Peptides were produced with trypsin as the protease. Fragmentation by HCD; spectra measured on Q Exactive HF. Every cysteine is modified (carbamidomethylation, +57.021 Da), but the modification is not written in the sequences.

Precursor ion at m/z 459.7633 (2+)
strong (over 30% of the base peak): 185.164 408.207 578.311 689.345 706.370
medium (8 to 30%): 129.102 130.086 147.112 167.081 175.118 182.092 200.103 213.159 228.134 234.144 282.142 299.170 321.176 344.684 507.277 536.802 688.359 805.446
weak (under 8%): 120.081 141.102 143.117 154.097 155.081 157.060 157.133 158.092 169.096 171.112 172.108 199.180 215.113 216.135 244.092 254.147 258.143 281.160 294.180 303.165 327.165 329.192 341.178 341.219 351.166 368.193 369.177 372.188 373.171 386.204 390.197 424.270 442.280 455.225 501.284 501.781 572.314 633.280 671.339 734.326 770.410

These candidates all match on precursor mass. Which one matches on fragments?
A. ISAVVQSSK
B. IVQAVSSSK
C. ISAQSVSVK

B (IVQAVSSSK). Ion types: b and y; matched: 4 for A, 10 for B and 2 for C.

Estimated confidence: confident
Peak labels: 147.112 [y1 +K]; 234.144 [y2 +S]; 321.176 [y3 +S]; 408.207 [y4 +S]; 507.277 [y5 +V]; 578.311 [y6 +A]; 706.370 [y7 +Q]; 805.446 [y8 +V]; 213.159 [b2 +IV]; 341.219 [b3 +Q]; 129.102 [y1-H2O]; 130.086 [y1-NH3]; 216.135 [y2-H2O]; 303.165 [y3-H2O]; 390.197 [y4-H2O]; 688.359 [y7-H2O]; 689.345 [y7-NH3]; 344.684 [y7-H2O^2]; 185.164 [a2]; 143.117 [internal AV-CO]; 171.112 [internal AV]; 172.108 [internal QA-CO]; 200.103 [internal QA]; 228.134 [internal VQ]; 258.143 [internal AVS]; 299.170 [internal VQA]; 386.204 [internal QAVS]